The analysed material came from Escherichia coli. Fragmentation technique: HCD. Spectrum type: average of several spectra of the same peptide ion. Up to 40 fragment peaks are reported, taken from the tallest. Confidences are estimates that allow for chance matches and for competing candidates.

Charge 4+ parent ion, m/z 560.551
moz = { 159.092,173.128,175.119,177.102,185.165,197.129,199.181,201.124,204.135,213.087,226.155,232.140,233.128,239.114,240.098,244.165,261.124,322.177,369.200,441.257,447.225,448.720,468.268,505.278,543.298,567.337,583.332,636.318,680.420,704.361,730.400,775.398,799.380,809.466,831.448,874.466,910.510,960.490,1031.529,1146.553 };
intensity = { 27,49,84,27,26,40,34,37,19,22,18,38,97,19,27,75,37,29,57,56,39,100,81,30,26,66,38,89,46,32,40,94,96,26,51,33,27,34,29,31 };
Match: KFEIADAVQQAGATELVVHGR, 0.99
Mods: none; Molecular formula: C98H159N29O31; Explained intensity: 32%; Bonds covered: 11 of 20; Protein match: tRNA-dihydrouridine(16) synthase (dusC, P33371); Residues: 150-170; Organism: Escherichia coli; Order not fixed by the main ion series: K1-D6, Q9-A13
Fragment ions: 175.119 y1; 232.140 y2; 369.200 y3; 468.268 y4; 567.337 y5; 680.420 y6; 704.361 b6; 775.398 b7; 809.466 y7; 874.466 b8; 910.510 y8